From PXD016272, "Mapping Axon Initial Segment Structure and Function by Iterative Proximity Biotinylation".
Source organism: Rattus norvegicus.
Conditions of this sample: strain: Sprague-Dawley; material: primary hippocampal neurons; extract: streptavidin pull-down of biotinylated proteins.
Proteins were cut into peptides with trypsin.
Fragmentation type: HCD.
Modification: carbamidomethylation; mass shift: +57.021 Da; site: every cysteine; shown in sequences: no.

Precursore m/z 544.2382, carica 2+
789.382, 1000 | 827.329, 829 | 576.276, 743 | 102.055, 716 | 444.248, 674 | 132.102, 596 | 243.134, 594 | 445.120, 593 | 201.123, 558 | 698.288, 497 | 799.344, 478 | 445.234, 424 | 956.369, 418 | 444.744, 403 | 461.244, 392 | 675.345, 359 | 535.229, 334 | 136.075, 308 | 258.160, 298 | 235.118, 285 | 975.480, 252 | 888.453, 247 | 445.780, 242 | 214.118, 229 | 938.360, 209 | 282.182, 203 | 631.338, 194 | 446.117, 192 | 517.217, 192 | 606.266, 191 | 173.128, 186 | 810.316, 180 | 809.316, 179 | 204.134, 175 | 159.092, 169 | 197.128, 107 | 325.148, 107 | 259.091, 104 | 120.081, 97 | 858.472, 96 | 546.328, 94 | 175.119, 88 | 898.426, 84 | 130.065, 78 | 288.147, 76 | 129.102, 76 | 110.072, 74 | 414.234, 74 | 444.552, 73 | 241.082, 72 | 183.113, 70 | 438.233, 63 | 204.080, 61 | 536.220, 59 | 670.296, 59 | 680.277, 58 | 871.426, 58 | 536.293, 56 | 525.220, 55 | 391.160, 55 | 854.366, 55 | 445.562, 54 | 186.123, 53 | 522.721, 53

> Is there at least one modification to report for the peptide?
None.

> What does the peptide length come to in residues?
The peptide is 10 residues long.

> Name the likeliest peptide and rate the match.
HPAGGDYEEL
Certainty: 99%
Next best: none

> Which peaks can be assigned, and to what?
132.102,y1
235.118,b2
535.229,b6
698.288,b7
827.329,b8
956.369,b9
243.134,y2-H2O
288.147,b3-H2O
517.217,b6-H2O
680.277,b7-H2O
809.316,b8-H2O
938.360,b9-H2O
670.296,a7
102.055,E immonium
110.072,H immonium
136.075,Y immonium
810.316,b8-H2O iso1

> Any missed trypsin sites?
The peptide contains none.

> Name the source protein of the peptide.
Rab-like protein 6 (Rabl6, A6JT87), residues 722 to 731.

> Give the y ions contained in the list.
y1.

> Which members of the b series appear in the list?
b2, b6, b7, b8 and b9.